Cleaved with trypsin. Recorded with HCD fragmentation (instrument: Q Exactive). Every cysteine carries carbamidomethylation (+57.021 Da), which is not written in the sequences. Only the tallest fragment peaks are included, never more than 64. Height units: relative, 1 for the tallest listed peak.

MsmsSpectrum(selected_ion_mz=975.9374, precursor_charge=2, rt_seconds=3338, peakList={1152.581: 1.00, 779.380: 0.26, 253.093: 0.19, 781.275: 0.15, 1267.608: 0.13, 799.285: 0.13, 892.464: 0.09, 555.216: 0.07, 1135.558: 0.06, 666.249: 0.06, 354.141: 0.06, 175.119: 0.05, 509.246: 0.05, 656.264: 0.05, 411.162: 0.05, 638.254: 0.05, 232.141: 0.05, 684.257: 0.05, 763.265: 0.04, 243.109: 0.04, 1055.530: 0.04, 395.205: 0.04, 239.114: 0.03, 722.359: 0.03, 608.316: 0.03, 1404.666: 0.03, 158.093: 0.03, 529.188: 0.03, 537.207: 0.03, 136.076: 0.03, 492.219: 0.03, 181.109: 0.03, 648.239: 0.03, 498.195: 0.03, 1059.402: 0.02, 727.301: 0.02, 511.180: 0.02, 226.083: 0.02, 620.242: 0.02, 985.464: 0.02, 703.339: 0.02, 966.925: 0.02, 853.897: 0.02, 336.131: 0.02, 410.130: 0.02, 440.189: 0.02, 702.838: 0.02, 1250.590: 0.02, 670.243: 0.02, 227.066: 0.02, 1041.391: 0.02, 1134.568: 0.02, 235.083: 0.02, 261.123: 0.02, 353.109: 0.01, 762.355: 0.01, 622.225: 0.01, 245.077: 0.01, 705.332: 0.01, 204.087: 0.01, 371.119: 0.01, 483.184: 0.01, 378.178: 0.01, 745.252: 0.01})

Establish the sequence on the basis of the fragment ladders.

A neutral mass of 1949.860 Da follows from the precursor at m/z 975.9374 with charge 2+.

The y ladder begins at 19.018 (water plus a proton) and is read from the C-terminus:
y1 175.119: +156.101 = R
y2 232.141: +57.022 = G
y3 395.205: +163.064 = Y
y4 509.246: +114.041 = N
y5 608.316: +99.070 = V
y6 722.359: +114.043 = N
y7 779.380: +57.021 = G
y8 892.464: +113.084 = L/I
y9 1055.530: +163.066 = Y
y10 1152.581: +97.051 = P
y11 1267.608: +115.027 = D
y12 1404.666: +137.058 = H
End of the y ladder to MH+: 546.20 = a stretch of undetermined residues

The b-ion series, read from the N-terminus, with a start of 1.007 (one proton):
b2 245.077: +244.070 = a mass that would fit D + E, or M(+15.99) + P
b? 684.257: +439.180 = a stretch of undetermined residues
b? 799.285: +115.028 = D
b? 1059.402: +260.117 = a mass that would fit L/I + M(+15.99), or P + Y

The complement of y 1404.666 lies 302.13 from b 245.077: a stretch of undetermined residues

Together the steps give <244.070><302.13>HDPYLGNVNYGR, with each open stretch written as its mass. Each L may be isoleucine.

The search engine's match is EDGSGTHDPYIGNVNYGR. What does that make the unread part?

ED accounts for the 244.070 gap (calc. 244.070).
GSGT accounts for the 302.13 gap (calc. 302.123).
Peptide mass: 1949.850 Da (calculated).

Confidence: very high, 99%
Ions assigned:
1152.581 y10+
779.380 y7+
253.093 internal-HD
781.275 b8-H2O+
1267.608 y11+
799.285 b8+
892.464 y8+
1135.558 y10-NH3+
666.249 b7-H2O+
354.141 internal-THD
175.119 y1+
509.246 y4+
656.264 a7+
411.162 internal-GTHD
232.141 y2+
684.257 b7+
1055.530 y9+
395.205 y3+
239.114 internal-TH
722.359 y6+
608.316 y5+
1404.666 y12+
158.093 y1-NH3+
529.188 b6-H2O+
136.076 imm. Y
492.219 y4-NH3+
1059.402 b10+
703.339 y12++ iso1
966.925 precursor-H2O++
853.897 y16++
336.131 internal-THD-H2O
702.838 y12++
1250.590 y11-NH3+
227.066 b2-H2O+
1041.391 b10-H2O+
261.123 internal-PY
762.355 y7-NH3+
245.077 b2+
705.332 y6-NH3+
371.119 b4-H2O+
378.178 y3-NH3+